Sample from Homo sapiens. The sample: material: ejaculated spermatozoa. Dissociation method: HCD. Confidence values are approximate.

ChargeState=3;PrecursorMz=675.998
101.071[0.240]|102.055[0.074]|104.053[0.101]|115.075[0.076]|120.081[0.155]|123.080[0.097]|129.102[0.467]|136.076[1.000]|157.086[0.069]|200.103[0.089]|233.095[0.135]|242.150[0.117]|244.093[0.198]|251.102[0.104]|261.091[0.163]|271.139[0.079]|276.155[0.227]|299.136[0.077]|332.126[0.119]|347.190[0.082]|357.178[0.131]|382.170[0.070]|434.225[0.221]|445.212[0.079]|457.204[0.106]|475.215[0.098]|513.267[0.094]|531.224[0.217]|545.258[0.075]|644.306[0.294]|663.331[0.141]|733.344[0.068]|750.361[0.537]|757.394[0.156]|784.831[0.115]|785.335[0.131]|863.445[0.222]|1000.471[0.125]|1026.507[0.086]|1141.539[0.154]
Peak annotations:
y2+: 276.16
y3+: 347.19
y4+: 434.23
y6+: 663.33
y7+: 750.36
y8+: 863.45
y9+: 1026.51
y10+: 1141.54
b2+: 261.09
b3+: 332.13
b5+: 531.22
b6+: 644.31
b7+: 757.39
b9+: 1000.47
y5-NH3+: 545.26
y7-NH3+: 733.34
a2+: 233.10
internal AQ: 200.10
internal LQ: 242.15
internal QD: 244.09
internal AQA: 271.14
internal LQD: 357.18
imm Q: 101.07
imm E: 102.06
imm M: 104.05
imm Y: 136.08
Top hit: MEAQALLQDYISTQSAKE - 99%
Modified residues: none
Chemical formula: C86H140N22O32S
Theoretical neutral mass: 2024.9725 Da
Matched intensity: 74%
Source protein: Alanyl-tRNA editing protein Aarsd1 (AARSD1, Q9BTE6)
Residues whose order the peaks leave open: M1-E2, Q4-A5, T13-Q14, K17-E18